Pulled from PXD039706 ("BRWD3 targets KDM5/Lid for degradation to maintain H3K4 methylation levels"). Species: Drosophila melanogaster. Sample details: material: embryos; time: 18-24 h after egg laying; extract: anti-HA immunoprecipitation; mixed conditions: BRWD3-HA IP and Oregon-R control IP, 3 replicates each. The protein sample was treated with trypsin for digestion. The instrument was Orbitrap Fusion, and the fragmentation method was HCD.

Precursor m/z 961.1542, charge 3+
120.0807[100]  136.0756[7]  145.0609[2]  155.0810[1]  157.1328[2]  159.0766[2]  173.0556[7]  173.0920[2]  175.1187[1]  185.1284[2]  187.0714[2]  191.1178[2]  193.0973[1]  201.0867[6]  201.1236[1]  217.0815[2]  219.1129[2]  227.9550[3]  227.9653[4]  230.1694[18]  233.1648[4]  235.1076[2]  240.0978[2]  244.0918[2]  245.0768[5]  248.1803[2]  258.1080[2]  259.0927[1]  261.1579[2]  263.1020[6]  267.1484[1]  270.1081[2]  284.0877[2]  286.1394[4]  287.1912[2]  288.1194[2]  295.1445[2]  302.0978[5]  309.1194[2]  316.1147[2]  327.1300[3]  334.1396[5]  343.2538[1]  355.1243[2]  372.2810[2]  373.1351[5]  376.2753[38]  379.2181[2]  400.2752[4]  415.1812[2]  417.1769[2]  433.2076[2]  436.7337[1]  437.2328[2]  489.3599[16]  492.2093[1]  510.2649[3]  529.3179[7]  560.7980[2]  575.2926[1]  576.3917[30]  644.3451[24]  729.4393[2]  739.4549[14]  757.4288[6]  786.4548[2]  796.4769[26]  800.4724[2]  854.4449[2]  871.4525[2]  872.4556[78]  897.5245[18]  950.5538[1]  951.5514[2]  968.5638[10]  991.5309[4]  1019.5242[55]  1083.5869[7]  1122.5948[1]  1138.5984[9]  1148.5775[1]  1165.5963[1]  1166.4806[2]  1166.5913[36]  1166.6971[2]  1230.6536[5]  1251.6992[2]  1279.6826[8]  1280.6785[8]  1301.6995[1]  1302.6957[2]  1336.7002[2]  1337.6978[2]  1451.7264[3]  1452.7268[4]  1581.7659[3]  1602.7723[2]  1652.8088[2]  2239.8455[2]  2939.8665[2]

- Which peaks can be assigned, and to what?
  120.0807 [F immonium], 136.0756 [Y immonium], 145.0609 [GD-CO internal], 155.0810 [AT-H2O internal], 159.0766 [TG internal], 173.0556 [GD internal], 173.0920 [AT internal], 187.0714 [DA internal], 191.1178 [AF-CO internal], 201.0867 [EA internal], 201.1236 [SI internal], 217.0815 [ED-CO internal], 219.1129 [AF internal], 230.1694 [cleaved tag], 233.1648 [FI-CO internal], 235.1076 [DF-CO internal], 245.0768 [ED internal], 261.1579 [FI internal], 263.1020 [DF internal], 267.1484 [FF-CO internal], 270.1081 [DAT-H2O internal], 284.0877 [GDE-H2O internal], 286.1394 [IGD internal], 287.1912 [b1], 288.1194 [DAT internal], 295.1445 [FF internal], 302.0978 [GDE internal], 316.1147 [DEA internal], 334.1396 [AFD internal], 372.2810 [a2], 373.1351 [GDEA internal], 376.2753 [y1], 400.2752 [b2], 415.1812 [IGDE internal], 433.2076 [FIGD internal], 489.3599 [y2], 529.3179 [b3], 576.3917 [y3], 644.3451 [b4], 729.4393 [a5], 739.4549 [y4], 757.4288 [b5], 796.4769 [y5], 854.4449 [b6-H2O], 872.4556 [b6], 897.5245 [y6], 950.5538 [y7-H2O], 951.5514 [y7-H2O iso1], 968.5638 [y7], 991.5309 [a7], 1019.5242 [b7], 1083.5869 [y8], 1138.5984 [a8], 1148.5775 [b8-H2O], 1166.5913 [b8], 1230.6536 [y9], 1279.6826 [b9], 1280.6785 [b9 iso1], 1301.6995 [y10], 1302.6957 [y10 iso1], 1336.7002 [b10], 1337.6978 [b10 iso1], 1451.7264 [b11], 1452.7268 [b11 iso1], 1602.7723 [y13]

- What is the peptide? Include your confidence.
  - [TMT6plex]-GIEDLDFFIGDEAFDATGYSIK[TMT6plex] | confident

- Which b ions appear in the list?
  b1, b2, b3, b4, b5, b6, b7, b8, b9, b10 and b11.

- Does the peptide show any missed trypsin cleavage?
  Count: 0.

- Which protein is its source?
  Actin-related protein 3 (Arp3, P32392), residues 54 to 75.